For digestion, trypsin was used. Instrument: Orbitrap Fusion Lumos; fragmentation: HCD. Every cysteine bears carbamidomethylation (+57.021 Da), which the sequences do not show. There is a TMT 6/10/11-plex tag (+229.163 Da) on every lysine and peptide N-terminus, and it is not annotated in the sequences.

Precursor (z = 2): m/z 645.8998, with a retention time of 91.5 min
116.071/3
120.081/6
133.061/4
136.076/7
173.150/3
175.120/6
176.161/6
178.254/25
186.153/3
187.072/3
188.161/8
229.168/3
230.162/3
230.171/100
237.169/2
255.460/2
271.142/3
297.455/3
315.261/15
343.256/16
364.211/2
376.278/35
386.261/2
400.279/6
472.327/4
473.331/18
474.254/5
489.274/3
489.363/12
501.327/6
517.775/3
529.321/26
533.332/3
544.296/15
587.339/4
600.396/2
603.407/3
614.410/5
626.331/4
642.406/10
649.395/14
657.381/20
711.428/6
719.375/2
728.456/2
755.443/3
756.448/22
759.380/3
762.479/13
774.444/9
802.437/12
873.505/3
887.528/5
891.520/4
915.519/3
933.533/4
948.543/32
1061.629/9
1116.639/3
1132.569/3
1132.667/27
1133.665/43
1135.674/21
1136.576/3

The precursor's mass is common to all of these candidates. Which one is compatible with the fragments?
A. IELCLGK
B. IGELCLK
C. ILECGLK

IGELCLK, listed as B.

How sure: near certain, 99%
Fragment annotation: 376.278 is y1, 489.363 is y2, 649.395 is y3, 762.479 is y4, 891.520 is y5, 948.543 is y6, 343.256 is b1, 400.279 is b2, 529.321 is b3, 642.406 is b4, 802.437 is b5, 915.519 is b6, 873.505 is y5-H2O, 315.261 is a1, 501.327 is a3, 614.410 is a4, 774.444 is a5, 887.528 is a6, 230.171 is tag ion